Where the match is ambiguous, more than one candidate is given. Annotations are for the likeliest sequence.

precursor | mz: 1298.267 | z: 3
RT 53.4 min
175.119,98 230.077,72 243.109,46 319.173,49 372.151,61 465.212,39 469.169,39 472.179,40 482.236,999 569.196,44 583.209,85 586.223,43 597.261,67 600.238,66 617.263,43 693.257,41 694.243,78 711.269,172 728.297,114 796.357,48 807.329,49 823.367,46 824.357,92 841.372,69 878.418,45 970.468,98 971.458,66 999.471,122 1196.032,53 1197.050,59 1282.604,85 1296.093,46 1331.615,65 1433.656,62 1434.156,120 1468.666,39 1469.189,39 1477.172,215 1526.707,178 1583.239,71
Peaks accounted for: 175.119 = y1; 319.173 = y3; 482.236 = y4; 597.261 = y5; 970.468 = y8; 1282.604 = y11; 999.471 = y18²⁺; 1196.032 = y21²⁺; 1296.093 = y23²⁺; 1331.615 = y24²⁺; 1433.656 = y26²⁺; 1477.172 = y27²⁺; 1526.707 = y28²⁺; 1583.239 = y29²⁺; 372.151 = b4; 600.238 = b7; 728.297 = b8; 841.372 = b9; 465.212 = y4-NH3; 1468.666 = y27-NH3²⁺; 469.169 = b6-NH3; 583.209 = b7-NH3; 711.269 = b8-NH3; 823.367 = b9-H2O; 824.357 = b9-NH3; 230.077 = int. ND; 243.109 = int. NQ; 1434.156 = y26²⁺+i
ID: AANDGGNQIVSGFATVTYEGGETSQRPSQPYIDYGSR
Posterior probability: 90%
Calculated monoisotopic mass: 3891.7936 Da
Intensity explained: 85%
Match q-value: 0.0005
Order taken from the database: A1-D4, G5-N7, G12-F13, T15-V16, T17-E19, G20-R26, P27-Q29, P30-I32, G35-S36

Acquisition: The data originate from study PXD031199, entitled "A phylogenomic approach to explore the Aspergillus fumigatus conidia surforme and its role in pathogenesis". The sample: material: conidial surface peptides (trypsin shaving); medium: potato dextrose agar. Enzyme used for proteolysis: trypsin. The mass spectrometer was Q Exactive HF.